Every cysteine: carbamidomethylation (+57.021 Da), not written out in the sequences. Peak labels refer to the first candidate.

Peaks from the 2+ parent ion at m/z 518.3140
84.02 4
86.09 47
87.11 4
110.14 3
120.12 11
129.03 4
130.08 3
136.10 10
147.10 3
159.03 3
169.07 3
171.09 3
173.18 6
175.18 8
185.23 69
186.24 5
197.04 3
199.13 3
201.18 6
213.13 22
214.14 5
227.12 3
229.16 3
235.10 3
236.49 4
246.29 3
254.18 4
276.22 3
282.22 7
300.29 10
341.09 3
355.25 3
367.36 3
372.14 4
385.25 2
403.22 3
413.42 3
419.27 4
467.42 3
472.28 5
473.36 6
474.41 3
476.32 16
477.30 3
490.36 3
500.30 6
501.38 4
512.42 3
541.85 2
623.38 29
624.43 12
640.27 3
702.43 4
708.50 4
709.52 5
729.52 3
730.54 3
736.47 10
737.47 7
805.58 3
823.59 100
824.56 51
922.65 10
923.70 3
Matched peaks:
120.12	immonium F
175.18	y1
185.23	a2
213.13	b2
276.22	y2
282.22	b3-18
300.29	b3
413.42	b4
476.32	y4
477.30	y4 iso1
623.38	y5
624.43	y5 iso1
736.47	y6
805.58	y7-18
823.59	y7
824.56	y7 iso1
922.65	y8
923.70	y8 iso1
Peptide call: LVSLFSLTR (0.99)
Modifications: none
Elemental formula: C48H82N12O13
Calculated monoisotopic mass: 1034.6124 Da
Mass error: +1.0 ppm
Bond coverage: 7 of 8
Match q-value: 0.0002
Protein match: CDK5 regulatory subunit-associated protein 3 (TGME49_310630, A0A125YLY1)
Position in protein: 438-446
Organism: Toxoplasma gondii
Order not fixed by the main ion series: S6-L7

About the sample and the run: The sample originates from Toxoplasma gondii. The proteins had been digested by trypsin. These spectra were measured on Orbitrap Eclipse. The fragment scans are low resolution (about ±0.5 m/z).